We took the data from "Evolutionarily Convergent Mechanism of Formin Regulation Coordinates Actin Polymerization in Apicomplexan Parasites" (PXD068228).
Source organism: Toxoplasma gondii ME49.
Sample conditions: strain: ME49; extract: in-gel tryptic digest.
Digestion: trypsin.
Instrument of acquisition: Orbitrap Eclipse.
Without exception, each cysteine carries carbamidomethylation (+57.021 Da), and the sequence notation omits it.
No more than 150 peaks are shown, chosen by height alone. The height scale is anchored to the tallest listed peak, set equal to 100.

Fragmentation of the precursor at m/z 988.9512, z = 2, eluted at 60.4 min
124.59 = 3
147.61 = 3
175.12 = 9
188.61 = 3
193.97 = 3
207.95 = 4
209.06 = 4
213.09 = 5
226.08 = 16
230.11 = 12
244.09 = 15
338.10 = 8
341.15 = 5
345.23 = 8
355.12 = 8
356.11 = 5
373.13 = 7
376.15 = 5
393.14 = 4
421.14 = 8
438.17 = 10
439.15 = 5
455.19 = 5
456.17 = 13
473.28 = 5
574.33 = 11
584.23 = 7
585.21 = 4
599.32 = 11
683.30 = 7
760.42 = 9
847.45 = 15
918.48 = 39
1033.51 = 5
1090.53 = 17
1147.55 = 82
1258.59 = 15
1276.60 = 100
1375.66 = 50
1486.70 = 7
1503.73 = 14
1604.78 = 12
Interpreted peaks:
ion	m/z
y1	175.12
y3	345.23
y4	473.28
y5	574.33
y6	760.42
y7	847.45
y8	918.48
y9	1033.51
y10	1090.53
y11	1147.55
y12	1276.60
y13	1375.66
y14	1503.73
y15	1604.78
b2	244.09
b3	373.13
y12-18	1258.59
y14-17	1486.70
b2-18	226.08
b3-18	355.12
b3-17	356.11
b4-18	456.17
b5-18	584.23
b5-17	585.21
b6-18	683.30
internal TQ	230.11
Call: ENETQVEGGDASWTQGLR
Assignment confidence: near certain
Also possible: none close
PTMs: none
Monoisotopic mass: 1975.8872 Da
Precursor mass error: +0.3 ppm
Share of listed intensity explained: 85%
Protein's organism: Toxoplasma gondii
Order not shown by the fragments: E1-N2, G16-L17